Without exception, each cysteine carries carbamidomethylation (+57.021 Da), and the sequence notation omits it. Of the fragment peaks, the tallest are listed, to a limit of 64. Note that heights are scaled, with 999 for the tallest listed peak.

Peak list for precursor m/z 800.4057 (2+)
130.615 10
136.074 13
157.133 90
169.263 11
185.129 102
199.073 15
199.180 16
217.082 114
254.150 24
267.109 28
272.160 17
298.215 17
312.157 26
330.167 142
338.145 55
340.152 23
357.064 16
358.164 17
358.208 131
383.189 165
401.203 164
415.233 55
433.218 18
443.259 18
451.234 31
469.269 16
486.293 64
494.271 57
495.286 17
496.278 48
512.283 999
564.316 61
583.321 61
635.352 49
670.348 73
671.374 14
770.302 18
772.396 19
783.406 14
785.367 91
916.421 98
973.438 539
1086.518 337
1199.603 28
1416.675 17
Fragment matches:
358.208 → y4+
415.233 → y5+ +G
512.283 → y6+ +P
583.321 → y7+ +A
670.348 → y8+ +S
785.367 → y9+ +D
916.421 → y10+ +M
973.438 → y11+ +G
1086.518 → y12+ +L
1199.603 → y13+ +L
185.129 → b2+ +AI
272.160 → b3+ +S
401.203 → b4+ +E
254.150 → b3-H2O+
383.189 → b4-H2O+
496.278 → b5-H2O+
157.133 → a2+
199.073 → internal SE-H2O
217.082 → internal SE
312.157 → internal ISE-H2O
330.167 → internal ISE
ID: AISELLGMDSAPGPGGK
Certainty: 99%
Matched intensity: 84% | Bond coverage: 12 of 16 | Source protein: Rab5 GDP/GTP exchange factor isoform X1 (LOC113504389, A0A7E5WP38) | Protein positions: 285-301 | Protein's organism: Trichoplusia ni

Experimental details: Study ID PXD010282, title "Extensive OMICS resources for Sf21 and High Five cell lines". Organisms in this study: Spodoptera frugiperda and Trichoplusia ni. The sample: strain: High Five; material: cells; extract: tryptic peptides, high pH reversed-phase prefractionated; method: MaxQuant Andromeda peak list, HCD FTMS. Enzyme: trypsin. Peaks come from MaxQuant's processed lists, in which most multiply charged fragments are given as 1+.